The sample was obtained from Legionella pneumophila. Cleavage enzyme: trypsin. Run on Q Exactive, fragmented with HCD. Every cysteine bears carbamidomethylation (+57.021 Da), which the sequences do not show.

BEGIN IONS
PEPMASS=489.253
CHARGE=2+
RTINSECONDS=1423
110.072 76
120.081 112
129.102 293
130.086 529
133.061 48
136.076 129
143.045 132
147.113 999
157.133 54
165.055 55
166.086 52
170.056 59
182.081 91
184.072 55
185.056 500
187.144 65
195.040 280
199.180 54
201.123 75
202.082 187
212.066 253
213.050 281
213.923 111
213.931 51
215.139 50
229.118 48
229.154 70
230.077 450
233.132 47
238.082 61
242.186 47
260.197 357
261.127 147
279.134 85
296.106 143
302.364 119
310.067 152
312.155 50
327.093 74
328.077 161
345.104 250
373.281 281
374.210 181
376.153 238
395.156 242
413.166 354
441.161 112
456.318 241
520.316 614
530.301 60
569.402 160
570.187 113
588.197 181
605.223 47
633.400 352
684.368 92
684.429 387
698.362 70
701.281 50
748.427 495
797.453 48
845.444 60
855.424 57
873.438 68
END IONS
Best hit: GGDIDM(+15.99)LLK (0.80); else GGDDIM(+15.99)LLK (0.20)
Fragment matches, taking the likeliest candidate: y1 = 147.11 | y4 = 520.32 | y1-NH3 = 130.09 | y6 = 748.43 | b3 = 230.08 | y6-CH4SO = 684.43 | y2 = 260.20 | y1-H2O = 129.10 | y3 = 373.28 | b3-H2O = 212.07 | y4-CH4SO = 456.32 | internal-IDM(+15.99) = 376.15 | a3 = 202.08 | internal-M(+15.99)LL = 374.21 | y7-H2O = 845.44 | y2-H2O = 242.19 | b6 = 605.22